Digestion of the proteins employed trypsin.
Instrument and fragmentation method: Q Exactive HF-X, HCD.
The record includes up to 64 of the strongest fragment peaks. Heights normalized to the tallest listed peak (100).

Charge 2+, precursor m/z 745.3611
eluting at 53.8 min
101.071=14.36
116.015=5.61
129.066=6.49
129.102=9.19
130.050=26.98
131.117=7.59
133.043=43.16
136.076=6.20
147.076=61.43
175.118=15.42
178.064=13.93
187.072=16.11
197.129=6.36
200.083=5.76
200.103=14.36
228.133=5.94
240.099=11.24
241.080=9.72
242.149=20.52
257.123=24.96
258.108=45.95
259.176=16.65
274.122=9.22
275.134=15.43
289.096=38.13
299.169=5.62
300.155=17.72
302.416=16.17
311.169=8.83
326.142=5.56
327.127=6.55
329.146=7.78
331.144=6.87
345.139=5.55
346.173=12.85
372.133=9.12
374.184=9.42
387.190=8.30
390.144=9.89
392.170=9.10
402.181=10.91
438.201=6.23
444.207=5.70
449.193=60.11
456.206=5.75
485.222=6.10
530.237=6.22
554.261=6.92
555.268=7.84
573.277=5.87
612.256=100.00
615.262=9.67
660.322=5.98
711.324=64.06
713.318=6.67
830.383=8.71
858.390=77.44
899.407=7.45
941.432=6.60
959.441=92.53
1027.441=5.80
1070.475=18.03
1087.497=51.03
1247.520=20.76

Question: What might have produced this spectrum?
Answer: DALSSVQESQVAQQ
Certainty: 99%

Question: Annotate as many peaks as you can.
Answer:
ion	m/z
imm(Q)	101.071
y1-H2O	129.066
y1-NH3	130.050
y1	147.076
b2	187.072
y2-H2O	257.123
y2-NH3	258.108
y2	275.134
int QVA	299.169
b3	300.155
int QES-H2O	327.127
y3-NH3	329.146
int QES	345.139
y3	346.173
b4	387.190
int SVQE	444.207
b5-H2O	456.206
b6-H2O	555.268
b6	573.277
y6	660.322
b8	830.383
b9-H2O	899.407